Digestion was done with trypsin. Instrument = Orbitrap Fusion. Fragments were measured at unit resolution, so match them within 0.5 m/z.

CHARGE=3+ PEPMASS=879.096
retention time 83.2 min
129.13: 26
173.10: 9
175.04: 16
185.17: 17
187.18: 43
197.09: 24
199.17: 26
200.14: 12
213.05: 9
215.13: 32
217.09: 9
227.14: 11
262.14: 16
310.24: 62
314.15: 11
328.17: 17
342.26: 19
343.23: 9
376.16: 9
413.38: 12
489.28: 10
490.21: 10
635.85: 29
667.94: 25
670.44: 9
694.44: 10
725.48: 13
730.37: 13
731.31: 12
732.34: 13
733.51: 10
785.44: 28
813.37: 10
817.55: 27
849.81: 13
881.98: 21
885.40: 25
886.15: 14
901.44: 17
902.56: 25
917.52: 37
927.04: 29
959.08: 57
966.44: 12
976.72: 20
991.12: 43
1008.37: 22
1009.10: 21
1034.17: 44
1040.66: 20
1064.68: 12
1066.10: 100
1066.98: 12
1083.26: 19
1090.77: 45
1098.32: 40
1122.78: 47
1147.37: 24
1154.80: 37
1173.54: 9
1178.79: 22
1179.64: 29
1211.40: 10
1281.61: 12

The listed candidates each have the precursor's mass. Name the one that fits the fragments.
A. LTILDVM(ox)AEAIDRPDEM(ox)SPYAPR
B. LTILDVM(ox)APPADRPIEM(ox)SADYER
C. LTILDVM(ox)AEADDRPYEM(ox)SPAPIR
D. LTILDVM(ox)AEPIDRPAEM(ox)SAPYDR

Answer: A, LTILDVM(ox)AEAIDRPDEM(ox)SPYAPR. Matched b and y ions by option: 17 for A, 10 for B, 13 for C and 14 for D.

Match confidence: 0.99
Peak identities:
175.04 → y1
966.44 → y8
667.94 → y11^2
725.48 → y12^2
817.55 → y14^2
881.98 → y15^2
917.52 → y16^2
991.12 → y17^2
1040.66 → y18^2
1098.32 → y19^2
1154.80 → y20^2
1211.40 → y21^2
215.13 → b2
328.17 → b3
1147.37 → b20^2
489.28 → y4-17
197.09 → b2-18
310.24 → b3-18
1173.54 → b21-18^2
187.18 → a2